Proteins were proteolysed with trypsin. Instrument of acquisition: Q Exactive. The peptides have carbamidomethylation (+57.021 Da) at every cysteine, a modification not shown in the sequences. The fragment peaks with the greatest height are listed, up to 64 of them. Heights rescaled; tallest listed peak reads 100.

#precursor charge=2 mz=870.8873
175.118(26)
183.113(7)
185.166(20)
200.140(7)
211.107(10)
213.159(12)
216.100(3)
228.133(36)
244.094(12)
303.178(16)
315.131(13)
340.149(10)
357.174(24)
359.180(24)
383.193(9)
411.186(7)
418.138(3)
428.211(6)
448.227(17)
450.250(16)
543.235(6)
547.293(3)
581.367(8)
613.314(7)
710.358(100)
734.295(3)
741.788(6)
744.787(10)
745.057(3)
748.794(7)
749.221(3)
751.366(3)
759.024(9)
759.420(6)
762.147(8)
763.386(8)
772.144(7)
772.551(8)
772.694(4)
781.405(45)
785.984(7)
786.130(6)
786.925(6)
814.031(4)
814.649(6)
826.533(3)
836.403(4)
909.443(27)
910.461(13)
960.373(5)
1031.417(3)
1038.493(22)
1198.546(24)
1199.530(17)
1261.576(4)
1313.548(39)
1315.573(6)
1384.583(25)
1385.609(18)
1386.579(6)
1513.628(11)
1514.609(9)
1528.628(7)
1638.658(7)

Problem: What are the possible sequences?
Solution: LNEADCEQAPYFQR 0.99

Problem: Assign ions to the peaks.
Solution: {"175.12": "y1 +R", "303.18": "y2 +Q", "450.25": "y3 +F", "613.31": "y4 +Y", "710.36": "y5 +P", "781.41": "y6 +A", "909.44": "y7 +Q", "1038.49": "y8 +E", "1198.55": "y9 +C", "1313.55": "y10 +D", "1384.58": "y11 +A", "1513.63": "y12 +E", "228.13": "b2 +LN", "357.17": "b3 +E", "428.21": "b4 +A", "543.24": "b5 +D", "960.37": "b8 +CEQ", "1031.42": "b9 +A", "748.79": "y12-NH3++", "211.11": "b2-NH3", "340.15": "b3-NH3", "411.19": "b4-NH3", "200.14": "a2", "244.09": "internal NE", "418.14": "internal CEQ"}

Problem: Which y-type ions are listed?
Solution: y1, y2, y3, y4, y5, y6, y7, y8, y9, y10, y11 and y12.

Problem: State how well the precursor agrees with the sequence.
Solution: A theoretical m/z of 870.8859 puts the error at +1.6 ppm.

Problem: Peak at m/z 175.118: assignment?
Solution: The m/z 175.118 peak is y1, meaning the last residue (R), charge 1+.